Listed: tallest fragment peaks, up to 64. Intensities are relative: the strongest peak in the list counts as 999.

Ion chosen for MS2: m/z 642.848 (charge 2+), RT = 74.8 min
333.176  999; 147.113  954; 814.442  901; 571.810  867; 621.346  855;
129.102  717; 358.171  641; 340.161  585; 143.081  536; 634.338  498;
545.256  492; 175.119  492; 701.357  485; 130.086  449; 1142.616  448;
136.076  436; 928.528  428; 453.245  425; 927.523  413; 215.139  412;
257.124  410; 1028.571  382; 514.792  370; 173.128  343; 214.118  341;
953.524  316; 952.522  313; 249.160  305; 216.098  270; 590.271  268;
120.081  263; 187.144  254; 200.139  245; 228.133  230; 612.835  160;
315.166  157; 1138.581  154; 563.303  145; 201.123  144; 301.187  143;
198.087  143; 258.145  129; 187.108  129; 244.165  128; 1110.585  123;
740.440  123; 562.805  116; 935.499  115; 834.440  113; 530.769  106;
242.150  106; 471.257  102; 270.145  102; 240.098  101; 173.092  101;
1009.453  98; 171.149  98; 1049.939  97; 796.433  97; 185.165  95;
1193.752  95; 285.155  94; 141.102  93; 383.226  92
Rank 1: [Carbamyl]-VNTLIRPDGEK
Certainty: probable
Modifications: carbamylation on the N-terminus
Molecular formula: C54H93N17O19
Bond coverage: 8 of 10
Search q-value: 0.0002
From protein: Large ribosomal subunit protein uL23 (RPL23A, P62750)
Protein positions: 124-134
Precursor neutral mass: 1283.681 Da
Peak identities:
333.176  999 "y3"; 147.113  954 "y1"; 814.442  901 "y7"; 571.810  867 "y10^2+"; 621.346  855 "unassigned";
129.102  717 "y1-18"; 358.171  641 "b3"; 340.161  585 "b3-18"; 143.081  536 "b1"; 634.338  498 "p-17^2+";
545.256  492 "y5"; 175.119  492 "unassigned"; 701.357  485 "y6"; 130.086  449 "y1-17"; 1142.616  448 "y10";
136.076  436 "unassigned"; 928.528  428 "y8 isotope"; 453.245  425 "b4-18"; 927.523  413 "y8"; 215.139  412 "int. TL";
257.124  410 "b2"; 1028.571  382 "y9"; 514.792  370 "y9^2+"; 173.128  343 "unassigned"; 214.118  341 "unassigned";
953.524  316 "b8 isotope"; 952.522  313 "b8"; 249.160  305 "unassigned"; 216.098  270 "int. NT"; 590.271  268 "unassigned";
120.081  263 "unassigned"; 187.144  254 "int. TL-28"; 200.139  245 "unassigned"; 228.133  230 "unassigned"; 612.835  160 "unassigned";
315.166  157 "y3-18"; 1138.581  154 "b10"; 563.303  145 "y10-17^2+"; 201.123  144 "unassigned"; 301.187  143 "unassigned";
198.087  143 "int. NT-18"; 258.145  129 "y2-18"; 187.108  129 "unassigned"; 244.165  128 "unassigned"; 1110.585  123 "a10";
740.440  123 "b6"; 562.805  116 "y10-18^2+"; 935.499  115 "b8-17"; 834.440  113 "unassigned"; 530.769  106 "unassigned";
242.150  106 "unassigned"; 471.257  102 "b4"; 270.145  102 "unassigned"; 240.098  101 "b2-17"; 173.092  101 "unassigned";
1009.453  98 "unassigned"; 171.149  98 "unassigned"; 1049.939  97 "unassigned"; 796.433  97 "y7-18"; 185.165  95 "unassigned";
1193.752  95 "unassigned"; 285.155  94 "unassigned"; 141.102  93 "unassigned"; 383.226  92 "unassigned"

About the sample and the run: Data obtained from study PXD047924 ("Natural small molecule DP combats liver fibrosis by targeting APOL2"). Taxon: Homo sapiens. Sample details: strain: LX-2; material: hepatic stellate cells (live-cell labeling); comparison: 10 µM DP-PT probe versus no-probe control. Protein cleavage by trypsin. The mass spectrometer used was Q Exactive, with HCD as the fragmentation method.